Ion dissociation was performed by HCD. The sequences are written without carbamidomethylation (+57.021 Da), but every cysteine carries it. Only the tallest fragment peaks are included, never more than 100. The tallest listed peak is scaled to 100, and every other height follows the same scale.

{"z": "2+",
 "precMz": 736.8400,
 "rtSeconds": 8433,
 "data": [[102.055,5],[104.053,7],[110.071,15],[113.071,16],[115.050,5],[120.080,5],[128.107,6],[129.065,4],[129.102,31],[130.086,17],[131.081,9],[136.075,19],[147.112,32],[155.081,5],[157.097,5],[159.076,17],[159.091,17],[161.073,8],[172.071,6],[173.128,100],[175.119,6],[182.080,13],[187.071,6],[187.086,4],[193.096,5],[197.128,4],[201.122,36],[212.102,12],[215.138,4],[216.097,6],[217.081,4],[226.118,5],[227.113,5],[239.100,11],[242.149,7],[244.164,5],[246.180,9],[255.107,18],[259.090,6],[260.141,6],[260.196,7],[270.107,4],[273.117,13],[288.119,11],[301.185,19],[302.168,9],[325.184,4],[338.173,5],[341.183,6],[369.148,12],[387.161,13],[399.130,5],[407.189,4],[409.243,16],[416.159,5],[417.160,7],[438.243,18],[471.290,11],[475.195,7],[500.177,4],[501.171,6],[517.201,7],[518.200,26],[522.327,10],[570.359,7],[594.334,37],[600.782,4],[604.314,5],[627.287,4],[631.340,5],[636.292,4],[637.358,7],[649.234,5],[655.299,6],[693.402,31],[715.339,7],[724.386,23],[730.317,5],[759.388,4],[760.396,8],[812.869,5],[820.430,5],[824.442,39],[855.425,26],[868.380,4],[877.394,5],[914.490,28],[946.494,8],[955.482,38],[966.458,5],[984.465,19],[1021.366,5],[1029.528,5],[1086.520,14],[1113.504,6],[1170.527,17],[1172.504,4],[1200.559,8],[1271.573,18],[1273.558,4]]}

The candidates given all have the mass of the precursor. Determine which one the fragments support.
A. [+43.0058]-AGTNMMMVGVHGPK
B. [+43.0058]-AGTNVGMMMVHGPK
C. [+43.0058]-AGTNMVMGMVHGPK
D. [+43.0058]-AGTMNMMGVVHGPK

[+43.0058]-AGTNMMMVGVHGPK, option A. In terms of matched b and y ions, the counts are 18 for A, 12 for B, 14 for C and 15 for D.

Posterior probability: 99%
Ions assigned: {"immonium M": 104.05, "immonium H": 110.07, "b_1": 115.05, "y_1-H2O": 129.10, "y_1-NH3": 130.09, "y_1": 147.11, "b_2": 172.07, "y_2": 244.16, "b_3-H2O": 255.11, "b_3": 273.12, "y_3": 301.19, "b_4-H2O": 369.15, "b_4": 387.16, "y_4": 438.24, "b_5-NH3": 501.17, "b_5": 518.20, "y_6": 594.33, "y_11++": 600.78, "b_6": 649.23, "y_7": 693.40, "y_8": 824.44, "y_9": 955.48, "y_10": 1086.52, "b_11": 1172.50, "y_11": 1200.56}